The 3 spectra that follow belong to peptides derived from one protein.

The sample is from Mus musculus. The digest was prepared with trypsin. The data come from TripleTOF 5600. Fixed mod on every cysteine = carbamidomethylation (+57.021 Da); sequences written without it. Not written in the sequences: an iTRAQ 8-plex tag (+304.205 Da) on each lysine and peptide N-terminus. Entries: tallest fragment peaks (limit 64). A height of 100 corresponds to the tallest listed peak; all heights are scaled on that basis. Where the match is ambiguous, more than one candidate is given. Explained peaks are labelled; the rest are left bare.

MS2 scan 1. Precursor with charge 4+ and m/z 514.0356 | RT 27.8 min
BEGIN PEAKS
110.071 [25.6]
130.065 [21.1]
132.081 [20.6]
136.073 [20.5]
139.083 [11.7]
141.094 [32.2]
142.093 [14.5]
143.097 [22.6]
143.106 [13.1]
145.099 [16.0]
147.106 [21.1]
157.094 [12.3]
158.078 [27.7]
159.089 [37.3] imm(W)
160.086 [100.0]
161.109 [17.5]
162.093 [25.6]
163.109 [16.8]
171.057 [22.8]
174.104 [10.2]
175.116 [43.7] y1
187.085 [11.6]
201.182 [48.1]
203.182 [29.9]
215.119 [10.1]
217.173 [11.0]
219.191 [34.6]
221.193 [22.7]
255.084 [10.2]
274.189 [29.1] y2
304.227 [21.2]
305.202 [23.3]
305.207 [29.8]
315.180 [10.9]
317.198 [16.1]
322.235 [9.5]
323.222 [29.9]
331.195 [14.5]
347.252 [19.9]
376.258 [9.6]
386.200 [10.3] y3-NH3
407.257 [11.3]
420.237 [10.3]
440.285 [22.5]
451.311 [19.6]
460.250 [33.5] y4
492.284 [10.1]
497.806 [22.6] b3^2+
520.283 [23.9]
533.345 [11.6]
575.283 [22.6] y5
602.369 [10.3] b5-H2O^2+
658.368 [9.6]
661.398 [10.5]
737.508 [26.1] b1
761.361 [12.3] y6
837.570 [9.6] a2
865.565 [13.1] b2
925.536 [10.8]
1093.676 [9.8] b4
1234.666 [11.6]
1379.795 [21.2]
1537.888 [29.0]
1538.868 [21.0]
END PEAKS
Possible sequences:
#1 KQEVQAWDGEVR, almost certain

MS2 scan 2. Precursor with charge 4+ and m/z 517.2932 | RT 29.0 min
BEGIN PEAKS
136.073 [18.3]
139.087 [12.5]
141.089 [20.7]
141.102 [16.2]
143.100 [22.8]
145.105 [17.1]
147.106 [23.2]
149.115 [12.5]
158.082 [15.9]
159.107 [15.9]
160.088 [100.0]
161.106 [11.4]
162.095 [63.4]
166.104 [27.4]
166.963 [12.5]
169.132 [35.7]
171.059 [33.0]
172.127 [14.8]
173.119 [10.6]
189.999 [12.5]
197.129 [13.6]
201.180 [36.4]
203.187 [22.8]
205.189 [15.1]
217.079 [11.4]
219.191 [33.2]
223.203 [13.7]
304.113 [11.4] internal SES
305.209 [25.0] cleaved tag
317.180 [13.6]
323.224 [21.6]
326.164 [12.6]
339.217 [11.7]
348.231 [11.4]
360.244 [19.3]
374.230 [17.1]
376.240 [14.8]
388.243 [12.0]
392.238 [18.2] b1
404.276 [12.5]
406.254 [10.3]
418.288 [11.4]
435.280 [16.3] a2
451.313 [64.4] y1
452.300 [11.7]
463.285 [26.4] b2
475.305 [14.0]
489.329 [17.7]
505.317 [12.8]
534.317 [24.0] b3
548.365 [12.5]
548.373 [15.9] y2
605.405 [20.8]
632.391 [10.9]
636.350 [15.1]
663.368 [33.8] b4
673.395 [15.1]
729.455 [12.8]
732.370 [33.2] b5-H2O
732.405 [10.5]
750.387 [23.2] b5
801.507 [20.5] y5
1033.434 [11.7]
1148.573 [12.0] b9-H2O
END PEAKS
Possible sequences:
#1 SAAESISESVPVGPK, almost certain

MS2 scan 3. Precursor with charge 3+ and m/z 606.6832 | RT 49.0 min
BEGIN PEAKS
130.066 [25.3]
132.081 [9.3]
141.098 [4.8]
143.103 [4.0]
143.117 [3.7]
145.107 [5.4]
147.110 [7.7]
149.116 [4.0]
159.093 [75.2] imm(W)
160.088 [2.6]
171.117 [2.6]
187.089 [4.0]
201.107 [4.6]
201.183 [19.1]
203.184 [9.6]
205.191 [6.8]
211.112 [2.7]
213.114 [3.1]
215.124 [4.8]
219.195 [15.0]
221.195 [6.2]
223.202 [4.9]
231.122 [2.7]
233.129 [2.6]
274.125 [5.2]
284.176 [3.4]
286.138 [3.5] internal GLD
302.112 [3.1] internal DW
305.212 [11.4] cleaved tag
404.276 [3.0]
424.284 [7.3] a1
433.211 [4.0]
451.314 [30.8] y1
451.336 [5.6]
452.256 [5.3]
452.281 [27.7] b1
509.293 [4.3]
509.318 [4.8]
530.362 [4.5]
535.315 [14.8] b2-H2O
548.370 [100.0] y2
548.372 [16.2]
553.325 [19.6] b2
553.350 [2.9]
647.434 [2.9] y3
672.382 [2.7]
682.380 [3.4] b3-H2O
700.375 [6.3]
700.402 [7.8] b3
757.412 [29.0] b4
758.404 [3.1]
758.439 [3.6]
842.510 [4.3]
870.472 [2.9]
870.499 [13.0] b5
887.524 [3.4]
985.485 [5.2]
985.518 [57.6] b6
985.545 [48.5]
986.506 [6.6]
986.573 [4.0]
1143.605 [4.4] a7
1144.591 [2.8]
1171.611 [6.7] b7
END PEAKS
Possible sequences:
#1 FTFGLDWVPK, almost certain

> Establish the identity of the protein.
Ubiquitin carboxyl-terminal hydrolase 5 (Usp5, P56399).

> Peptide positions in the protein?
KQEVQAWDGEVR (163-174), FTFGLDWVPK (576-585), SAAESISESVPVGPK (779-793).

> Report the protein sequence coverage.
In residues: 37 of 858, or 4%.